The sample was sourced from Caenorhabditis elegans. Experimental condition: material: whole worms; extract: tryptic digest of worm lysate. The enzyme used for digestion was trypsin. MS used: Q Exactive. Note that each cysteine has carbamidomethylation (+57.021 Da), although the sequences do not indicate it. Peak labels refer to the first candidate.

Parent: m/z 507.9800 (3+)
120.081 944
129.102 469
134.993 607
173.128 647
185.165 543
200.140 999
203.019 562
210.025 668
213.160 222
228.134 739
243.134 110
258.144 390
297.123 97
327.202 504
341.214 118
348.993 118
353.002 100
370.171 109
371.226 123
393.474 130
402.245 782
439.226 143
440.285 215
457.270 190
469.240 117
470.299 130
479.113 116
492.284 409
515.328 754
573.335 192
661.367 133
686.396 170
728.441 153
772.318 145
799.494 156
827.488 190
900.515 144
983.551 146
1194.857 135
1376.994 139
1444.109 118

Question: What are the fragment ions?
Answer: 185.165: a2 | 213.160: b2 | 327.202: b3 | 341.214: internal LNL | 370.171: internal PSAN | 402.245: y3 | 440.285: b4 | 469.240: internal PSANV | 492.284: y9++ | 515.328: y4 | 728.441: y6 | 983.551: y9

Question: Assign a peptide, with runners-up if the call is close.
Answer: VLNLVPSANVILNR [good]

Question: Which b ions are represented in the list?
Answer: b2, b3 and b4.

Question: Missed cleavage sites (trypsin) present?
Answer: Missed cleavages: none.

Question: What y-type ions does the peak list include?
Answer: y3, y4, y6 and y9.